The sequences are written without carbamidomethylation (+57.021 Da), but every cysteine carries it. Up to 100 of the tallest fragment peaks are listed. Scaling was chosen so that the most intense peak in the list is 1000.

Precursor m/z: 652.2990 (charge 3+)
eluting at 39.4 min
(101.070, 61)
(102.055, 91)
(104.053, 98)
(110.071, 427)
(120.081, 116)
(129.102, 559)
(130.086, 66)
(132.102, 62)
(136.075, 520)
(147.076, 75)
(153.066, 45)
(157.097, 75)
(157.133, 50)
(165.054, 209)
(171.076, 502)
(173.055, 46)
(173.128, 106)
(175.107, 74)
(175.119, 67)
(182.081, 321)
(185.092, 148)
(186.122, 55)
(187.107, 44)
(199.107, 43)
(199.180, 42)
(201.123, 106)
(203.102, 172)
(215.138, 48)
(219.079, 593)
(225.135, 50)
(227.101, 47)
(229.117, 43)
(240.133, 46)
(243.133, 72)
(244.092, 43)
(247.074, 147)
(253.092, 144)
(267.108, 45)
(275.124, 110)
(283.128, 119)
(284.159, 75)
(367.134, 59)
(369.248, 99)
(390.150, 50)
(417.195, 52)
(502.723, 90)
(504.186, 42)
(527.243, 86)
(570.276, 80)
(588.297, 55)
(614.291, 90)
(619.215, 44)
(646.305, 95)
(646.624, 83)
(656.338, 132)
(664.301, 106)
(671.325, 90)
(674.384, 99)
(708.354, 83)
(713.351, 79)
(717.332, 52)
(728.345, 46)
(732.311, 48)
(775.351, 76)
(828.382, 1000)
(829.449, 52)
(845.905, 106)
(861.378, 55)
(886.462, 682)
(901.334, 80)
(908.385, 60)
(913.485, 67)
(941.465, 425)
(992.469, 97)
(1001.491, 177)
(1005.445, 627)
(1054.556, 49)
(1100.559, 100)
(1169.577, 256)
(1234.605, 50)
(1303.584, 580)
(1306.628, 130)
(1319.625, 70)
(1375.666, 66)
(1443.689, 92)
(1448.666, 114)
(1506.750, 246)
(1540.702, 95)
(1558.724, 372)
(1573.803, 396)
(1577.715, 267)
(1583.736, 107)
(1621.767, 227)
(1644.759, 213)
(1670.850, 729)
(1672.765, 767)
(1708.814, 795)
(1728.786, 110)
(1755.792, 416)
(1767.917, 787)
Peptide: GDAVRDVDIIDHHDNTY
Confidence in the match: secure, 99%
PTMs: none | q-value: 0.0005 | Taxon: Mus musculus | Order not shown by the fragments: G1-D2, V4-D6
Fragment ions:
immonium H 110.071
immonium Y 136.075
b(2) 173.055
y(1) 182.081
b(3) 244.092
y(2) 283.128
internal-HDN 367.134
internal-DHH 390.150
b(6) 614.291
prec-NH3^3 646.624
b(7) 713.351
b(8) 828.382
y(7) 901.334
b(9) 941.465
b(10) 1054.556
b(11) 1169.577
b(12) 1306.628
b(13) 1443.689
b(14)-H2O 1540.702
b(14) 1558.724
a(15) 1644.759
b(15) 1672.765
b(16)-H2O 1755.792

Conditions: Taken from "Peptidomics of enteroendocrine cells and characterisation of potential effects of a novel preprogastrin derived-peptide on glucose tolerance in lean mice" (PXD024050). Taxonomy: Mus musculus. Data were acquired on peptides that had not been treated with a protease. The experiment used Q Exactive as its mass spectrometer.